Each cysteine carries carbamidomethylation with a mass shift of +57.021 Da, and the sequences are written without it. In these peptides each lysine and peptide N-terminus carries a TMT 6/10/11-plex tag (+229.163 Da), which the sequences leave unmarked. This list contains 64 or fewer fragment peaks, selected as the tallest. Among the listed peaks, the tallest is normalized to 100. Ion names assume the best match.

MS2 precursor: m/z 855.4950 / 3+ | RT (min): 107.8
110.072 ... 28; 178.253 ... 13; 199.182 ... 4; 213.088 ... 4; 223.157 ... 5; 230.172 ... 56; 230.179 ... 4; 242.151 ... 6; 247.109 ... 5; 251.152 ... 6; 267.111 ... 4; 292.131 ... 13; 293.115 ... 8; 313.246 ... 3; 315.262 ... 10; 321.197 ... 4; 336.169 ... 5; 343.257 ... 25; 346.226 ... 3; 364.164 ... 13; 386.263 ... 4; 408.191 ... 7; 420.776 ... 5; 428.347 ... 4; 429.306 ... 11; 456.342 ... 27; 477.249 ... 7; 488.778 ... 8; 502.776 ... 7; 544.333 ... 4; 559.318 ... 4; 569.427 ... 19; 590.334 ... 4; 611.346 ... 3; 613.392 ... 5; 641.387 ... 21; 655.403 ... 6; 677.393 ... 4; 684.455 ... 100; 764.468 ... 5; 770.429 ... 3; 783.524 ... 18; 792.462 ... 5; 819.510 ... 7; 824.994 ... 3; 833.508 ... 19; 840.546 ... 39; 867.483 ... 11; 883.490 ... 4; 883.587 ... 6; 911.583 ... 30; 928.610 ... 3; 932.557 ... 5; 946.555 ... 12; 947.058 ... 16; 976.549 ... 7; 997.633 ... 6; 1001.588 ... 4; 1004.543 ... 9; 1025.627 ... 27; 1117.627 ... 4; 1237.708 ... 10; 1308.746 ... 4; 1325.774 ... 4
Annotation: 770.429 -> y11^2, 343.257 -> b1 +L, 456.342 -> b2 +L, 569.427 -> b3 +L, 684.455 -> b4 +D, 783.524 -> b5 +V, 840.546 -> b6 +G, 911.583 -> b7 +A, 1025.627 -> b8 +N, 1237.708 -> b10 +PD, 1308.746 -> b11 +A, 833.508 -> b12^2 +K, 946.555 -> b14^2 +PE, 292.131 -> y2-H2O, 293.115 -> y2-NH3, 824.994 -> b12-NH3^2, 315.262 -> a1, 428.347 -> a2, 883.587 -> a7, 997.633 -> a8, 213.088 -> int. PD, 223.157 -> int. HL-CO, 242.151 -> int. LQ, 251.152 -> int. HL, 267.111 -> int. EH, 364.164 -> int. PEH, 429.306 -> int. AK, 477.249 -> int. PEHL, 544.333 -> int. DAK, 590.334 -> int. PEHLL, 641.387 -> int. PDAK, 655.403 -> int. AKPE, 867.483 -> int. PDAKPE, 110.072 -> H immonium, 230.172 -> intact tag, 947.058 -> b14^2 M+1
Assignment: LLLDVGANPDAKPEHLLQY [99%]
Modified residues: only the fixed ones
Formula: C112[13C]8H192N26[15N]2O33
Matched intensity: 80%
Protein match: Phosphate acyltransferase (plsX, B8FRS7)
Organism: Desulfitobacterium hafniense
Neutral mass: 2563.463 Da
Termini: one end was not made by the enzyme

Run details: Organism of origin: Desulfitobacterium hafniense DCB-2. Recorded for this sample: strain: DCB-2; material: cells; extract: OFF-Gel peptide fraction; fraction: 02. Digest: trypsin. Precursors were fragmented using HCD; instrument: Orbitrap Fusion Lumos.